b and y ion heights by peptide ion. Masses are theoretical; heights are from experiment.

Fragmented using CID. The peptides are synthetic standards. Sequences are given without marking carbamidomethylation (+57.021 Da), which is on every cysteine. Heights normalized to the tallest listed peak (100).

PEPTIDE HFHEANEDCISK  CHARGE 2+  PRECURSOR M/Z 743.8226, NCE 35
234.145 [6] <y2>,
285.135 [36] <b2>,
368.662 [3] <b6(2+)>,
376.168 [2] <y6(2+)>,
422.194 [3] <b3>,
433.183 [2] <b7(2+)>,
490.696 [2] <b8(2+)>,
507.260 [19] <y4>,
551.236 [6] <b4>,
570.712 [8] <b9(2+)>,
601.759 [10] <y10(2+)>,
622.273 [19] <b5>,
627.254 [1] <b10(2+)>,
670.770 [3] <b11(2+)>,
675.293 [20] <y11(2+)>,
736.316 [7] <b6>,
751.329 [3] <y6>,
865.359 [16] <b7>,
936.409 [18] <y8>,
980.386 [10] <b8>,
1065.452 [32] <y9>,
1140.416 [5] <b9>,
1202.511 [100] <y10>,
1253.500 [21] <b10>,
1340.532 [4] <b11>,
1349.579 [3] <y11>

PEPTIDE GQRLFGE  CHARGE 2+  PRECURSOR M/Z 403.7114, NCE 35
148.060 [19] <y1>,
186.087 [8] <b2>,
205.082 [61] <y2>,
301.674 [2] <b5(2+)>,
330.185 [4] <b6(2+)>,
342.188 [16] <b3>,
352.150 [33] <y3>,
375.201 [3] <y6(2+)>,
455.272 [44] <b4>,
465.234 [11] <y4>,
602.341 [100] <b5>,
621.336 [29] <y5>,
659.362 [34] <b6>

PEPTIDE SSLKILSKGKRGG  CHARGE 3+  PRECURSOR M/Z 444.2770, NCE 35
175.071 [9] <b2>,
209.132 [2] <y4(2+)>,
237.643 [24] <y5(2+)>,
289.162 [6] <y3>,
301.690 [15] <y6(2+)>,
321.713 [3] <b6(2+)>,
345.206 [21] <y7(2+)>,
365.229 [5] <b7(2+)>,
401.748 [33] <y8(2+)>,
416.250 [18] <b4>,
417.257 [33] <y4>,
429.276 [35] <b8(2+)>,
458.290 [77] <y9(2+)>,
474.278 [100] <y5>,
521.835 [68] <b10(2+)>,
529.334 [12] <b5>,
578.880 [85] <y11(2+)>,
602.373 [20] <y6>,
622.396 [20] <y12(2+)>,
628.396 [5] <b12(2+)>,
642.419 [14] <b6>,
689.405 [17] <y7>,
729.451 [11] <b7>,
802.489 [6] <y8>,
857.545 [3] <b8>,
915.573 [3] <y9>

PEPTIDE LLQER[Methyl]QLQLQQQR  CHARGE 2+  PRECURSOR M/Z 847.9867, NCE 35
303.178 [5] <y2>,
355.234 [11] <b3>,
391.730 [3] <b6(2+)>,
431.236 [8] <y3>,
448.272 [6] <b7(2+)>,
457.264 [1] <y7(2+)>,
484.277 [5] <b4>,
512.301 [8] <b8(2+)>,
559.295 [21] <y4>,
568.843 [5] <b9(2+)>,
606.352 [100] <y9(2+)>,
632.872 [4] <b10(2+)>,
654.393 [9] <b5>,
670.873 [17] <y10(2+)>,
672.379 [26] <y5>,
696.902 [6] <b11(2+)>,
734.903 [10] <y11(2+)>,
760.931 [2] <b12(2+)>,
782.452 [22] <b6>,
791.445 [19] <y12(2+)>,
800.437 [37] <y6>,
895.536 [30] <b7>,
913.521 [39] <y7>,
1023.595 [40] <b8>,
1041.580 [55] <y8>,
1136.679 [42] <b9>,
1264.737 [34] <b10>,
1392.796 [17] <b11>,
1520.854 [27] <b12>

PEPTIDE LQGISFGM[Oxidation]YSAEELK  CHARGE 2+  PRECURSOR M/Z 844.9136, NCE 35
242.150 [6] <b2>,
260.197 [4] <y2>,
299.171 [15] <b3>,
389.239 [7] <y3>,
412.255 [12] <b4>,
493.729 [1] <y8(2+)>,
499.287 [7] <b5>,
518.282 [11] <y4>,
522.239 [1] <y9(2+)>,
589.319 [15] <y5>,
595.774 [6] <y10(2+)>,
639.290 [10] <y11(2+)>,
646.356 [9] <b6>,
676.351 [18] <y6>,
695.832 [5] <y12(2+)>,
703.377 [5] <b7>,
724.342 [20] <y13(2+)>,
788.372 [20] <y14(2+)>,
839.415 [1] <y7>,
850.413 [1] <b8>,
986.450 [11] <y8>,
1013.476 [4] <b9>,
1043.471 [59] <y9>,
1100.508 [3] <b10>,
1171.545 [5] <b11>,
1190.540 [36] <y10>,
1277.572 [100] <y11>,
1300.588 [7] <b12>,
1390.656 [6] <y12>,
1429.630 [12] <b13>,
1447.677 [50] <y13>,
1542.714 [5] <b14>

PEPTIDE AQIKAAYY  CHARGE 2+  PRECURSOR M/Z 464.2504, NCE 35
182.081 [46] <y1>,
200.103 [40] <b2>,
313.187 [15] <b3>,
345.145 [25] <y2>,
373.713 [7] <b7(2+)>,
416.182 [1] <y3>,
428.732 [6] <y7(2+)>,
441.282 [10] <b4>,
487.219 [3] <y4>,
512.319 [3] <b5>,
583.356 [26] <b6>,
615.314 [38] <y5>,
728.398 [99] <y6>,
746.420 [100] <b7>